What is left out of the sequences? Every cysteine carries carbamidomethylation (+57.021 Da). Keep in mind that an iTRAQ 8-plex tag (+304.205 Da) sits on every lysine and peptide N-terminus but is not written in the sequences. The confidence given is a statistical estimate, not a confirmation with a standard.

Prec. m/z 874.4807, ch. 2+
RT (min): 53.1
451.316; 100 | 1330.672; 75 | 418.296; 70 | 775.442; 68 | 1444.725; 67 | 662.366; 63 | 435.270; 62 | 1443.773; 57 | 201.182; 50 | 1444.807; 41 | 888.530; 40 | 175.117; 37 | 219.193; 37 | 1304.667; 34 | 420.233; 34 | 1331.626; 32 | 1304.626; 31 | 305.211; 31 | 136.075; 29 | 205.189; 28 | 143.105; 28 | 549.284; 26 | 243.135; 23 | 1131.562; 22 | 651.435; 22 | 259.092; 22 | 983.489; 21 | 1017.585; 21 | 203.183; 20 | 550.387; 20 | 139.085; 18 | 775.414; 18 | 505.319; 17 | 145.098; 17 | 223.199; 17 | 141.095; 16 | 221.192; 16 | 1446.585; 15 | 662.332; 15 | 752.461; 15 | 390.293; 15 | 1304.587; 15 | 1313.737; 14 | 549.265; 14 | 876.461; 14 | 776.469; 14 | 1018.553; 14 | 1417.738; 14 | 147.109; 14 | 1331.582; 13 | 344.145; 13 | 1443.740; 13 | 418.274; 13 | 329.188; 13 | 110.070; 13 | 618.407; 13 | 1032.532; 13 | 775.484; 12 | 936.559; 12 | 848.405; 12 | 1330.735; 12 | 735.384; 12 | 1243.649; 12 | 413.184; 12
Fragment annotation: 175.117 is y1 +R; 435.270 is y3 +IF; 983.489 is y8; 1243.649 is y10 +LF; 1330.672 is y11 +S; 418.296 is b1 +L; 505.319 is b2 +S; 618.407 is b3 +L; 936.559 is b6 +FGN; 390.293 is a1; 136.075 is imm Y; 305.211 is cleaved tag
Rank 1: LSLFGNYVDIFR
Confidence in the match: 99%
Close rivals: n/a
PTMs: only the fixed ones | Molecular formula: C76[13C]7H126N19[15N]O21 | Calculated monoisotopic mass: 1746.9612 Da | Explained intensity: 23% | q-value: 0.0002 | Protein's organism: Felis catus | Order not shown by the fragments: G5-N6, Y7-D9, I10-F11

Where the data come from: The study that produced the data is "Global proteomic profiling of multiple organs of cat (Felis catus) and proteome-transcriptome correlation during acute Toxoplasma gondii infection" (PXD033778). The sample originates from Felis catus. Conditions of this sample: time: 7 days post-infection. Peptides were generated by digestion with trypsin. The peptides were measured on TripleTOF 5600.